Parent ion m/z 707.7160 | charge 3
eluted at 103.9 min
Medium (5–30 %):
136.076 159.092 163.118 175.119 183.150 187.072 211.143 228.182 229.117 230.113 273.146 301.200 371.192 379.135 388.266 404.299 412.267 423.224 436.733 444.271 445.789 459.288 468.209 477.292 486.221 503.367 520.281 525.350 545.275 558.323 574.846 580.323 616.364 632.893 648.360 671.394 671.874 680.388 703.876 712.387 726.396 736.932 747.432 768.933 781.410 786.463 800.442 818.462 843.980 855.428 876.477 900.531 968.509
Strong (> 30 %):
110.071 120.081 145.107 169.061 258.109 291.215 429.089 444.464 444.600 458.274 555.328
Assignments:
291.215  y(1) +K[+144.1021]
404.299  y(2) +L
503.367  y(3) +V
747.432  y(5) +ED
876.477  y(6) +E
574.846  y(7)++ +K[+144.1021]
648.360  y(8)++ +M[+15.9949]
712.387  y(9)++ +Q
768.933  y(10)++ +L
818.462  y(11)++ +V
187.072  b(2) +[+42.0106]-SG
258.109  b(3) +A
371.192  b(4) +L
486.221  b(5) +D
616.364  y(8)-CH4SO++
680.388  y(9)-CH4SO++
703.876  y(9)-NH3++
736.932  y(10)-CH4SO++
786.463  y(11)-CH4SO++
169.061  b(2)-H2O
468.209  b(5)-H2O
230.113  a(3)
Top candidate: [+42.0106]-SGALDVLQM[+15.9949]K[+144.1021]EEDVLK[+144.1021]
Match probability: 99%
Theoretical neutral mass: 2120.1279 Da | Precursor mass error: -0.8 ppm | Share of listed intensity explained: 38% | Backbone bonds with an ion: 13 of 15 | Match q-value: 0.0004 | Residues whose order the peaks leave open: S1-G2, E12-D13

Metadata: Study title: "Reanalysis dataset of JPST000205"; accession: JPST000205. The sample was obtained from Homo sapiens. The sample: strain: HCT116; material: cells; health: colorectal cancer; itraq mix: metastatic clone (116, 117) vs non-metastatic parent clone (114, 115). The protein sample was treated with trypsin for digestion. Acquisition was done on LTQ Orbitrap Velos.